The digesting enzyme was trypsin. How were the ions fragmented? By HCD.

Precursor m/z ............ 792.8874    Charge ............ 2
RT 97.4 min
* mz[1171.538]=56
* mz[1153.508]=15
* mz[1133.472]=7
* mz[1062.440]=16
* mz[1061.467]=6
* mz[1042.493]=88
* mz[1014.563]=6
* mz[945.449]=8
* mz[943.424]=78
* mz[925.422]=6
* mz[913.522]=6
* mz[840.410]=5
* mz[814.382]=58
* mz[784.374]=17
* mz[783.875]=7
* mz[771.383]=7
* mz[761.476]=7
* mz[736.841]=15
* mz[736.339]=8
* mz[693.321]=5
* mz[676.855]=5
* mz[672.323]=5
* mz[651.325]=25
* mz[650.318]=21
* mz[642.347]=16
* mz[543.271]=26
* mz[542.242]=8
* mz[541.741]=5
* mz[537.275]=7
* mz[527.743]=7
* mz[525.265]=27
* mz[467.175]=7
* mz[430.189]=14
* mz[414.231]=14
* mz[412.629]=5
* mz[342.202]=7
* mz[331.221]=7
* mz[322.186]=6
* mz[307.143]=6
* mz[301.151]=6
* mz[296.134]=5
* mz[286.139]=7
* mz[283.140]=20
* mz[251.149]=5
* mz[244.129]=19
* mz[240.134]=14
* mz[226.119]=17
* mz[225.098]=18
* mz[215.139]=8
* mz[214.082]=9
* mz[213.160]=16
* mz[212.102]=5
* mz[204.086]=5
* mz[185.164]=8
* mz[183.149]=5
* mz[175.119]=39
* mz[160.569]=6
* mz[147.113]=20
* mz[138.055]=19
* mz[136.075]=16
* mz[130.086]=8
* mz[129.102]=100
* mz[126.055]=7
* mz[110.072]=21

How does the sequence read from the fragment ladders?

Given a precursor m/z of 792.8874 and a charge of 2+, the neutral mass equals 1583.760 Da.

y-ion ladder, read starting at the C-terminus, from H2O plus a proton (19.018):
y1 175.119: +156.101 = R
y2 322.186: +147.067 = F
y4 537.275: +215.089 = maybe N + T, or Q + S; order not shown
y5 651.325: +114.050 = N
y6 814.382: +163.057 = Y
y7 943.424: +129.042 = E
y8 1042.493: +99.069 = V
y9 1171.538: +129.045 = E
The whole peptide (MH+) lies 413.23 above the last y ion, matching a stretch of undetermined residues

b-ion ladder, read starting at the N-terminus, from a single proton (1.007):
b ion 286.139: +285.132 = maybe E + R, or V + W; order not shown
b ion 414.231: +128.092 = K
b ion 543.271: +129.040 = E
b ion 642.347: +99.076 = V
b ion 771.383: +129.036 = E

What the steps support is <285.132>KEVEYN<215.089>FR; they leave the rest open.

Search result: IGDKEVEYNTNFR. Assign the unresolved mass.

285.132: IGD, 285.132 by calculation
215.089: TN, 215.091 by calculation
The whole peptide comes to 1583.758 Da, against 1583.760 measured.

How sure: almost certain, 99%
Assigned peaks: 175.12 (y1), 322.19 (y2), 537.28 (y4), 651.33 (y5), 814.38 (y6), 943.42 (y7), 1042.49 (y8), 1171.54 (y9), 650.32 (y10++), 736.34 (y12++), 286.14 (b3), 414.23 (b4), 543.27 (b5), 642.35 (b6), 771.38 (b7), 925.42 (y7-H2O), 525.27 (b5-H2O), 783.88 (precursor-H2O++), 784.37 (precursor-NH3++), 244.13 (int(DK)), 301.15 (int(GDK)), 430.19 (int(GDKE)), 136.08 (imm(Y))